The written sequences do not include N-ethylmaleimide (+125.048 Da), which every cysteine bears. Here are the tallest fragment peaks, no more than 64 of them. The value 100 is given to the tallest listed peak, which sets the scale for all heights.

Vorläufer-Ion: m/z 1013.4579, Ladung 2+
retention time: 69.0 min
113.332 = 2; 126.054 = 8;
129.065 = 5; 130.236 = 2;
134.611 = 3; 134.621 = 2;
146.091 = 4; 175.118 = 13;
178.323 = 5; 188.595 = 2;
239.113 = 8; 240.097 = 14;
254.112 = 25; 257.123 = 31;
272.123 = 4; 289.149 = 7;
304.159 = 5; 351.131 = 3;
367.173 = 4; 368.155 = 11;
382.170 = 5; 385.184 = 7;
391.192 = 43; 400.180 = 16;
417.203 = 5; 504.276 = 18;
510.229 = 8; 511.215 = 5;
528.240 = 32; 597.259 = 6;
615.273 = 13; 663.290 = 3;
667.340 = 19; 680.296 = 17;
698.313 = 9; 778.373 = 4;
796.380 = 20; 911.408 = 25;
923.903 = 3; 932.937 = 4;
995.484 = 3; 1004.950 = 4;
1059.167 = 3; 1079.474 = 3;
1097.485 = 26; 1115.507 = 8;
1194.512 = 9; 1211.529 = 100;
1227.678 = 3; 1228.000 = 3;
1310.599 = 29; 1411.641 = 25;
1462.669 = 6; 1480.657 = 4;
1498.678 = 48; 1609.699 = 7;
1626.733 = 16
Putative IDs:
#1 [Acetyl]-TQQQSTVNWDEYISER, probability 99%
Molecular formula: C86H128N24O33
Theoretical neutral mass: 2024.9076 Da
Mass error: -3.1 ppm
Bond coverage: 14 of 15
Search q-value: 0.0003
Protein match: BY PROTMAP: gi|472587131|gb|EMS24630.1| kynurenine/2-aminoadipate aminotransferase [Rhodosporidium toruloides NP11] gi|647394683|emb|CDR35916.1| RHTO0S01e10088g1_1 [Rhodosporidium toruloides] (FGENESH: predicted gene_2.440, A0A0K3CA58)
Residues: 2-17
Observed mass: 2024.901 Da
Order taken from the database: T1-Q2
Marked peaks: {"y1": 175.118, "y2": 304.159, "y3": 391.192, "y4": 504.276, "y5": 667.340, "y6": 796.380, "y7": 911.408, "y8": 1097.485, "y9": 1211.529, "y10": 1310.599, "y11": 1411.641, "y12": 1498.678, "y13": 1626.733, "b2": 272.123, "b3": 400.180, "b4": 528.240, "b5": 615.273, "b9": 1115.507, "y6-18": 778.373, "y8-18": 1079.474, "y9-17": 1194.512, "y12-18": 1480.657, "y13-17": 1609.699, "b2-18": 254.112, "b3-18": 382.170, "b4-18": 510.229, "b4-17": 511.215, "b5-18": 597.259, "b6-18": 698.313, "prec-17^2": 1004.950, "internal QQ": 257.123, "internal QQQ": 385.184}

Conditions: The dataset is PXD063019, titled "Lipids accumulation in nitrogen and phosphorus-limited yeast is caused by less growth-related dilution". Species in the dataset: Yarrowia lipolytica and Rhodotorula toruloides. Sample details: strain: IFO0880; material: cells; method: label-free data-dependent acquisition, Orbitrap Fusion Lumos. Enzyme used for proteolysis: trypsin. Ion dissociation was performed by HCD.